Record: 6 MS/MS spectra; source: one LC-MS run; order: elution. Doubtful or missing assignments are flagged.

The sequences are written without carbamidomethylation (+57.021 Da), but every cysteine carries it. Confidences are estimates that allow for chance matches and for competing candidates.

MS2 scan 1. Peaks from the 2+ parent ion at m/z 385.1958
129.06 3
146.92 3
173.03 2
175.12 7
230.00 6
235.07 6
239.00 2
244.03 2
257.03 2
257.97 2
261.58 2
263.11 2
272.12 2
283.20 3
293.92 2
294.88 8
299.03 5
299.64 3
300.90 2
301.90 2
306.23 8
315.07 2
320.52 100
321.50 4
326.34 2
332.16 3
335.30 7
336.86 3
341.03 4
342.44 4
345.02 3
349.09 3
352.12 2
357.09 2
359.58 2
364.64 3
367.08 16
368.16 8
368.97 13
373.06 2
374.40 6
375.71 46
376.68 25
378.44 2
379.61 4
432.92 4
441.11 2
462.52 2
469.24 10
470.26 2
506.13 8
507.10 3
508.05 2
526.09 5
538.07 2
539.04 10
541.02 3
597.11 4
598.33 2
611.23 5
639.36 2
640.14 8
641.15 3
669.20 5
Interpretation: GDAGPAGPK - 75%
Peak assignments: 375.71 [precursor-18^2], 469.24 [y5 or b6], 129.06 [y1-18], 146.92 [y1], 173.03 [b2]

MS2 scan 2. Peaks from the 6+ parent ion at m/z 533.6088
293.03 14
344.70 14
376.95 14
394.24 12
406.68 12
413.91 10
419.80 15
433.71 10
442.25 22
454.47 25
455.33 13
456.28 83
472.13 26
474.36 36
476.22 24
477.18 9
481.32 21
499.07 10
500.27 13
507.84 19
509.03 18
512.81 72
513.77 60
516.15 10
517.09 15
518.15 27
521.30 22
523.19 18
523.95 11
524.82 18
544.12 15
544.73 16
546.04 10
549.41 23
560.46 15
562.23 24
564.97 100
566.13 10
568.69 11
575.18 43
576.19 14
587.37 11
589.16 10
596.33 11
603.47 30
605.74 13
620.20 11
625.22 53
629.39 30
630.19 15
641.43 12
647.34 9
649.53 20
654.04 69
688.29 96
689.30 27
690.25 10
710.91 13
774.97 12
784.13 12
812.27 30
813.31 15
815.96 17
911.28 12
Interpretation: TTGIVLDSGDGVTHNVPIYEGYALPHAIMR - 60%
Peak assignments: 564.97 [y10^2], 629.39 [y11^2], 472.13 [b5 or y4-18], 784.13 [b16^2]

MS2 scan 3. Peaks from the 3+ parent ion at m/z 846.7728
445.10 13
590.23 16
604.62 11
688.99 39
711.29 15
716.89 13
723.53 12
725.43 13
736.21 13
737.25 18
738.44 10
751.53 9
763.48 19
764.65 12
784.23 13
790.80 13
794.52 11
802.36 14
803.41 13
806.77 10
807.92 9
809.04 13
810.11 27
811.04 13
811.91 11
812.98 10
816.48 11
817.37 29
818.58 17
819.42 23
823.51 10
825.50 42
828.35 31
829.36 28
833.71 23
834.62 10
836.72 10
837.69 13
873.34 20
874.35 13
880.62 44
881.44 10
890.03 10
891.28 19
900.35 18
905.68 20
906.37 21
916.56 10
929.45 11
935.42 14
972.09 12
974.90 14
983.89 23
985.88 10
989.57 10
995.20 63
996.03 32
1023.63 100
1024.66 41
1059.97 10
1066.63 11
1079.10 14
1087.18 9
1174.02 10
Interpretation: YSNQGPLENDLVVHVALVAESQR - 99%
Peak assignments: 1023.63 [y19^2], 995.20 [y18^2], 825.50 [y15^2], 688.99 [y6], 873.34 [y8], 590.23 [y5], 974.90 [b18^2], 802.36 [y7], 784.23 [b14^2 or y7-18], 874.35 [y8 13C], 890.03 [y16^2]

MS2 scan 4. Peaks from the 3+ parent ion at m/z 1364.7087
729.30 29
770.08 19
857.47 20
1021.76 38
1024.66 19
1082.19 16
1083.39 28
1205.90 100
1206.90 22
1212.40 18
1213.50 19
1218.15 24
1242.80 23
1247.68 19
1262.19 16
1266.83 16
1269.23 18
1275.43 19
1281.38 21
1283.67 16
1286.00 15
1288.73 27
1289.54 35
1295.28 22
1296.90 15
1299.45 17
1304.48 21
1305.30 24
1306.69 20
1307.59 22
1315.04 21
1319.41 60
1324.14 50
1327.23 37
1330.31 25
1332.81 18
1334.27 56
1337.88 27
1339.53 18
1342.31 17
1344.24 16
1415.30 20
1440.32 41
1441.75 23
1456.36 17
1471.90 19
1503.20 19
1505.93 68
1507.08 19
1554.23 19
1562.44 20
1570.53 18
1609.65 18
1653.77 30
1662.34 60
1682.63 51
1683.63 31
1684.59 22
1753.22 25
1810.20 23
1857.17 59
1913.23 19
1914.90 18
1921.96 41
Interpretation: HLEGMSDQAIMELNLPTGIPIVYELDQNLKPTKPMR - 90%
Peak assignments: 1205.90 [y21^2], 1505.93 [y26^2], 1662.34 [y29^2], 1319.41 [y23^2], 1857.17 [y33^2], 1682.63 [b15 or b30^2], 1921.96 [y34^2], 1021.76 [y17^2], 1327.23 [y11], 729.30 [y6], 1281.38 [y34^3], 1306.69 [b35^3], 1562.44 [y27^2], 857.47 [y7], 770.08 [b7], 1212.40 [y10], 1342.31 [b12], 1082.19 [b10], 1262.19 [y22^2 or b23^2]

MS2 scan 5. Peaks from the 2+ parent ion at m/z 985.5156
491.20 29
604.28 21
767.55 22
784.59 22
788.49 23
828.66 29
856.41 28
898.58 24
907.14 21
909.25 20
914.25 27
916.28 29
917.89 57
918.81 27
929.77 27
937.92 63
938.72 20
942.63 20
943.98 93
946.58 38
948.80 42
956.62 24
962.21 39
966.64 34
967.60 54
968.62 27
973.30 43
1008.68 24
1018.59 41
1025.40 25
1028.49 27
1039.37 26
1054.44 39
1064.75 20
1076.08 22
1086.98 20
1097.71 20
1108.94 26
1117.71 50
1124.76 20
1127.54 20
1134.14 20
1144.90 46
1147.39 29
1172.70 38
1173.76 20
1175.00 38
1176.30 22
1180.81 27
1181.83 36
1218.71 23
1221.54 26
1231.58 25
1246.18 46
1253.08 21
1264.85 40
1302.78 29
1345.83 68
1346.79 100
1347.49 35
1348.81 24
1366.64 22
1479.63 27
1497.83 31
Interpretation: FTFELSESLQAILASSAR - 90%
Peak assignments: 1054.44 [b9], 491.20 [y5], 916.28 [y9], 1479.63 [b13], 788.49 [y8], 1366.64 [b12], 604.28 [y6]

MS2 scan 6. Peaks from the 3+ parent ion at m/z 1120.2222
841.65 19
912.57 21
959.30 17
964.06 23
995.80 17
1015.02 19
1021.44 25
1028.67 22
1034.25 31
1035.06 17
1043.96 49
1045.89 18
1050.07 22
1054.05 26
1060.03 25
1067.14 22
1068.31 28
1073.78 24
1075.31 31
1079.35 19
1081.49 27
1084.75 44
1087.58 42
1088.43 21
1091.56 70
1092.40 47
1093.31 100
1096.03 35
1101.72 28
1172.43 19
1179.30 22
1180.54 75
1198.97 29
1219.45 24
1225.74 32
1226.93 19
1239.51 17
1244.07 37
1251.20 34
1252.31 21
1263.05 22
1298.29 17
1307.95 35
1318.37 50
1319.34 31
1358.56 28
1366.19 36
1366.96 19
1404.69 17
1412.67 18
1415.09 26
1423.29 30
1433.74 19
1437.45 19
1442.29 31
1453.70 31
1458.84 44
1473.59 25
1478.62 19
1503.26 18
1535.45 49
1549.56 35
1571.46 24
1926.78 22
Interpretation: HQGIDILVSNAAVNPFFGNLMDVTEEVWDK - 90%
Peak assignments: 1318.37 [b13], 1535.45 [y13], 1549.56 [b28^2], 1251.20 [y10], 1319.34 [b13 13C], 1219.45 [b12], 964.06 [y16^2], 1926.78 [y16], 912.57 [b17^2], 1252.31 [y10 13C], 841.65 [y14^2], 1478.62 [y12], 1404.69 [y25^2]

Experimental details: enzyme=trypsin. Method used for fragmentation: CID. Low-resolution MS/MS; allow 0.5 m/z on fragment masses.